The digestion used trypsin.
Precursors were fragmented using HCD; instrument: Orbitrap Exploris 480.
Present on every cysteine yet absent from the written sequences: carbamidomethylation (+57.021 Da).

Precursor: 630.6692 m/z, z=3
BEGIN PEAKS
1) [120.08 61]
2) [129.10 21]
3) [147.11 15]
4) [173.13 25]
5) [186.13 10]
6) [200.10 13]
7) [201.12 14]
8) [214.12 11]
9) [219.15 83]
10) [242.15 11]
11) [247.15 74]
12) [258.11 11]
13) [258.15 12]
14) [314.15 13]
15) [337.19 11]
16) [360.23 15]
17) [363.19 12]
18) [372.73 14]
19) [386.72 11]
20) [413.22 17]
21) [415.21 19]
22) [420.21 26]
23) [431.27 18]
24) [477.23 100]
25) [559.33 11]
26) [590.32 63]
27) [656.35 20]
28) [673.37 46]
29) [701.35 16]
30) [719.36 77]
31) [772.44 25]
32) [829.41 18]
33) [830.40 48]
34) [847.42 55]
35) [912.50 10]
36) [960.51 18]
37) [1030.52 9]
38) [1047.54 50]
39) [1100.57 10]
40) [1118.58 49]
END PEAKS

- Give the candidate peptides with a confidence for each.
  VFIAQNVASLQELGGSEK (almost certain, 99%)

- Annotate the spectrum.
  {"F immonium": 120.08, "y1-H2O": 129.10, "y1": 147.11, "internal SL-CO": 173.13, "internal NV-CO": 186.13, "internal AQ": 200.10, "internal SL": 201.12, "internal NV": 214.12, "a2": 219.15, "internal LQ": 242.15, "b2": 247.15, "internal QE": 258.11, "y2-H2O": 258.15, "internal AQN": 314.15, "b3": 360.23, "y3": 363.19, "internal AQNV": 413.22, "y8-H2O(2+)": 415.21, "y4": 420.21, "b4": 431.27, "y5": 477.23, "b5": 559.33, "y6": 590.32, "b6-NH3": 656.35, "b6": 673.37, "y7-H2O": 701.35, "y7": 719.36, "b7": 772.44, "y8-H2O": 829.41, "y8-NH3": 830.40, "y8": 847.42, "b9-H2O": 912.50, "y9": 960.51, "y10": 1047.54, "y11-H2O": 1100.57, "y11": 1118.58}

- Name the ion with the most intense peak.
  m/z 477.23 corresponds to y5, i.e. the last 5 residues (GGSEK), charge 1+.

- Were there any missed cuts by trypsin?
  None were missed.